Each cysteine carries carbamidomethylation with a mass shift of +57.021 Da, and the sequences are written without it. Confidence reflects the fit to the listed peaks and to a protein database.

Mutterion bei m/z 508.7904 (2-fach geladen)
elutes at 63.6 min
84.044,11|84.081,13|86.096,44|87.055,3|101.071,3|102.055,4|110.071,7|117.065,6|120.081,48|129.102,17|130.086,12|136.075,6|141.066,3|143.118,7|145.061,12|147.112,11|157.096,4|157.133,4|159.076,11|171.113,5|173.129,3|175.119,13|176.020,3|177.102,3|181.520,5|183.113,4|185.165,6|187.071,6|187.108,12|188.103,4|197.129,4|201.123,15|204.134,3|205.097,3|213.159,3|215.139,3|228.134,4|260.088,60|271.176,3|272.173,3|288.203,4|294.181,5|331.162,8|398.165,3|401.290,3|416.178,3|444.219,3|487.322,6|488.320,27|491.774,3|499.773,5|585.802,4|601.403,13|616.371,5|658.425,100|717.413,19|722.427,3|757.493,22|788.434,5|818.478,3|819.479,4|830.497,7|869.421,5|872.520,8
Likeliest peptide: SGDVGLSILR
Assignment confidence: very strong
Precursor mass error: +0.0 ppm
Bonds covered: 8 of 9
Protein match: Imidazole glycerol phosphate synthase hisHF (KIW84_054929, A0A9D4WXC4)
Labelled peaks: y1 at 175.12; y2 at 288.20; y3 at 401.29; y4 at 488.32; y5 at 601.40; y6 at 658.43; y7 at 757.49; y8 at 872.52; b2 at 145.06; b3 at 260.09; b5 at 416.18; y2-NH3 at 271.18; b5-H2O at 398.17; a2 at 117.07; int VG-CO at 129.10; int GL-CO at 143.12; int VG at 157.10; int GL at 171.11; int LS-CO at 173.13; int LS-H2O at 183.11; int LS at 201.12; immonium L/I at 86.10
Looks chimeric with: DALTEIGGIK [z=2] - y1 at 147.11; b2 at 187.07; y5 at 487.32; y6 at 616.37; y7 at 717.41; y8 at 830.50

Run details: This sample is of Lathyrus oleraceus origin. The sample: material: chloroplast membrane fraction; extract: sucrose gradient membrane fraction, in-gel tryptic digest. Digestion: trypsin. MS used: Orbitrap Eclipse.